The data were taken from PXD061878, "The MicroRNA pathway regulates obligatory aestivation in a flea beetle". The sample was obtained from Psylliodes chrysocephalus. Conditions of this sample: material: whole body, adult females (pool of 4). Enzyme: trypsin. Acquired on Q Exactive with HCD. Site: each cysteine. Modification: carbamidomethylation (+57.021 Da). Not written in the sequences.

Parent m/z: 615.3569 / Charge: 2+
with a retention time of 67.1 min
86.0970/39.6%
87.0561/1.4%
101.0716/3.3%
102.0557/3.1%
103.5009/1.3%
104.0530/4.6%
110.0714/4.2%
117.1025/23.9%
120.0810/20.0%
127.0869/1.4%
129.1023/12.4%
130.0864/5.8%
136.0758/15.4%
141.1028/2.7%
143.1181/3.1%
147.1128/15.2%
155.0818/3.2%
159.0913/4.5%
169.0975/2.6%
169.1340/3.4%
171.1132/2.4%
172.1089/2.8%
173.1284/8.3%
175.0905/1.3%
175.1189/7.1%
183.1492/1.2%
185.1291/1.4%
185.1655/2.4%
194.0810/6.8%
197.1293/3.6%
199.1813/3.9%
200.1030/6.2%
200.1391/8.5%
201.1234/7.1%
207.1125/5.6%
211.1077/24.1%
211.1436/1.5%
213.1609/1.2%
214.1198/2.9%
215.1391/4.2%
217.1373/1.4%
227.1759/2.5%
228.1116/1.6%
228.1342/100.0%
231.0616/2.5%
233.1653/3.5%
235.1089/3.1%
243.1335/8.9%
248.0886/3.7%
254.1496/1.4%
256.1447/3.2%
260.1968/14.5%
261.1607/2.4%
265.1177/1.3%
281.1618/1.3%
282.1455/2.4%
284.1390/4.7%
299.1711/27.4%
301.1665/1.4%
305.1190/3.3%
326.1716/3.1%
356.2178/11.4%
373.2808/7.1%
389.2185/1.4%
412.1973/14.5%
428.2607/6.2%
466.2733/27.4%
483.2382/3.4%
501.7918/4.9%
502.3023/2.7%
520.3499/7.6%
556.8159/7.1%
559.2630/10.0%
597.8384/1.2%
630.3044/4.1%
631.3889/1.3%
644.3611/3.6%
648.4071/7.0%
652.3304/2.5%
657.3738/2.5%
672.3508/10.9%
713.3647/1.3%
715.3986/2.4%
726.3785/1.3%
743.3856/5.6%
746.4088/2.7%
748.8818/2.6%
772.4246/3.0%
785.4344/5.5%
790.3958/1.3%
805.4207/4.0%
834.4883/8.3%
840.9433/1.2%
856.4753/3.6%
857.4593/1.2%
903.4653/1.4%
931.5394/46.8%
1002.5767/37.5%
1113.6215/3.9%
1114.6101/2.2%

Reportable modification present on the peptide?
Modifications to report: none.

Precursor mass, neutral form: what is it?
1228.699 Da, the result of (m/z minus 1.00728) times 2.

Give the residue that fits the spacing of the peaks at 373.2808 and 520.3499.
With a residue mass of 147.0684, phenylalanine (F) matches the gap of 147.0691.

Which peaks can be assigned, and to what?
147.11,y1
260.20,y2
373.28,y3
520.35,y4
648.41,y5
834.49,y6
931.54,y7
466.27,y7²⁺
1002.58,y8
501.79,y8²⁺
228.13,b2
299.17,b3
129.10,y1-H2O
130.09,y1-NH3
211.11,b2-NH3
281.16,b3-H2O
282.15,b3-NH3
200.14,a2
141.10,int AP-CO
169.10,int AP
172.11,int QA-CO
199.18,int LI-CO
200.10,int QA
227.18,int LI
233.17,int FL-CO
256.14,int PW-CO
261.16,int FL
284.14,int PW
389.22,int QFL
412.20,int PWQ
483.24,int QAPW
502.30,int QFLI
559.26,int PWQF
672.35,int PWQFL
785.43,int PWQFLI
86.10,imm(L/I)
101.07,imm(Q)
120.08,imm(F)
159.09,imm(W)

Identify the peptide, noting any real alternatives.
VQAPWQFLIK, 99%

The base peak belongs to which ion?
Identity of m/z 228.1342: b2 - the first 2 residues (VQ), charge 1+.

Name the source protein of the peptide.
FAD dependent oxidoreductase domain-containing protein (PSYICH_LOCUS8511, A0A9P0CXH2), residues 207 to 216.